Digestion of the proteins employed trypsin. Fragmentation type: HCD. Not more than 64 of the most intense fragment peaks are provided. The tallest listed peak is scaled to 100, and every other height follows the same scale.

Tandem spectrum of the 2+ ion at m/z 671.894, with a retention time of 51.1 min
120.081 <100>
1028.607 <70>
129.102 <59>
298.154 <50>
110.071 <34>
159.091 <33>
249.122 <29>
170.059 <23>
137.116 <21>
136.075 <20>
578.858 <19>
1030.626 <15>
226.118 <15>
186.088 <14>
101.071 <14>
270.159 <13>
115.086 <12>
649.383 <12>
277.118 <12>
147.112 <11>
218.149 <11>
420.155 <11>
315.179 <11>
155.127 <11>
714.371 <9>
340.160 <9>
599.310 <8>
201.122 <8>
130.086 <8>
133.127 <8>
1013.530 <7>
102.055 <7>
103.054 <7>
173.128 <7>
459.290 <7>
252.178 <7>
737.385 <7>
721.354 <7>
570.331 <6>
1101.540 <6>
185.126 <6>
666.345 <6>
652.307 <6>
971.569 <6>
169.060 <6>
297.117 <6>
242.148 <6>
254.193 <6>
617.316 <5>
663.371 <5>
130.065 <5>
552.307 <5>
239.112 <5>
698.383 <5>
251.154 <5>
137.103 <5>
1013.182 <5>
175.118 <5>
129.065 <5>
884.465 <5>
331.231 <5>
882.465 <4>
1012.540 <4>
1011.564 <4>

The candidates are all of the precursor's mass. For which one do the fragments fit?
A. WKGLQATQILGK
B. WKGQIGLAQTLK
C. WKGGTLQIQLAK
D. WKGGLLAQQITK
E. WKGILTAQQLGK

WKGGTLQIQLAK, option C. Series b and y, matched ions: 5 for A, 4 for B, 8 for C, 4 for D and 5 for E.

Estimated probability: 99%
Peak assignments: 101.071: Imm-Q | 129.102: y1-H2O | 130.086: y1-NH3 | 147.112: y1 | 159.091: Imm-W | 201.122: y2-NH3 | 218.149: y2 | 298.154: b2-NH3 | 315.179: b2 | 331.231: y3 | 459.290: y4 | 578.858: y11^2 | 663.371: parent-NH3^2 | 1011.564: y10-NH3 | 1012.540: b9 | 1028.607: y10